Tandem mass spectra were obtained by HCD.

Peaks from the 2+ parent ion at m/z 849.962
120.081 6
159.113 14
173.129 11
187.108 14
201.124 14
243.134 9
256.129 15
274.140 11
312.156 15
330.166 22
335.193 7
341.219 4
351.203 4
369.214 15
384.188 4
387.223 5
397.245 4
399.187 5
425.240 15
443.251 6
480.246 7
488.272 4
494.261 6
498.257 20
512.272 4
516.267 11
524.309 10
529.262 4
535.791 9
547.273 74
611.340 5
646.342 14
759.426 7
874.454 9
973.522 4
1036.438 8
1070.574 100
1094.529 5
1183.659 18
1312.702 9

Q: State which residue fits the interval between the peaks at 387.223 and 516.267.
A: A gap of 129.044 fits glutamate (E), residue mass 129.043.

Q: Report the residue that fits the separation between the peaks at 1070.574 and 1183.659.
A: A difference of 113.085 is observed; it matches leucine or isoleucine (L/I), residue mass 113.084.

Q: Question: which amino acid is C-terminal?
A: That is lysine (K).

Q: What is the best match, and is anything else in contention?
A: SVSLELPVDIVPDSTK
Reliability: 0.99
Could also be: -

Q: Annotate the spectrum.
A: 159.113 is a(2), 173.129 is int(SL-CO), 187.108 is b(2), 201.124 is int(SL), 243.134 is int(LE), 256.129 is b(3)-H2O, 274.140 is b(3), 312.156 is int(PVD), 330.166 is int(SLE), 335.193 is y(3), 369.214 is b(4)-H2O, 387.223 is b(4), 399.187 is int(VPDS), 425.240 is int(LPVD), 443.251 is int(SLEL), 488.272 is a(5), 498.257 is b(5)-H2O, 516.267 is b(5), 524.309 is int(PVDIV), 529.262 is y(5)-H2O, 535.791 is y(10)^2, 547.273 is y(5), 611.340 is b(6)-H2O, 646.342 is y(6), 759.426 is y(7), 874.454 is y(8), 973.522 is y(9), 1070.574 is y(10), 1183.659 is y(11), 1312.702 is y(12)

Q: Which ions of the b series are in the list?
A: b2, b3, b4 and b5.

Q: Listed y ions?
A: y3, y5, y6, y7, y8, y9, y10, y11 and y12.